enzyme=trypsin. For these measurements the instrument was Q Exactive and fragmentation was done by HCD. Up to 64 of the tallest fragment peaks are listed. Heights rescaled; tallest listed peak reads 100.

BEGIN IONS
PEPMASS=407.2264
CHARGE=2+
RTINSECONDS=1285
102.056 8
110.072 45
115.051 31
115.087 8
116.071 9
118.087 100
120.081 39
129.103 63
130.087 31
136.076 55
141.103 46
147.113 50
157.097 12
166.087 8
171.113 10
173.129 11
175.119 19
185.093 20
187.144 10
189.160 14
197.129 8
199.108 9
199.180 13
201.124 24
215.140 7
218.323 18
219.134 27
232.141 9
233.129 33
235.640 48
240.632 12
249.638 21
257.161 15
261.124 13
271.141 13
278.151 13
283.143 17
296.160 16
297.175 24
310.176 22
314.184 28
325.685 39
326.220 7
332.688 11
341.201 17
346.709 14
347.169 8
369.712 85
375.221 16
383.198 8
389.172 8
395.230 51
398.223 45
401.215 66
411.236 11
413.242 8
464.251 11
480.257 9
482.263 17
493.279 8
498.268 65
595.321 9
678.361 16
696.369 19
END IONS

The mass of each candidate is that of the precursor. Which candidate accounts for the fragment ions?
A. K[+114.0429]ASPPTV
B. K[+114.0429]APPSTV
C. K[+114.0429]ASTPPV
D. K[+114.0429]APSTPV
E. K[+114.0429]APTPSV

Option A.

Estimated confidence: 99%
Assigned peaks:
mz,ion
118.087,y1
201.124,y2-H2O
219.134,y2
240.632,b4-H2O²⁺
249.638,b4²⁺
278.151,int(PPT-H2O)
296.160,int(PPT)
314.184,b2
395.230,y4-H2O
398.223,parent-H2O²⁺
401.215,b3
413.242,y4
480.257,b4-H2O
482.263,y5-H2O
498.268,b4
595.321,b5
678.361,b6-H2O
696.369,b6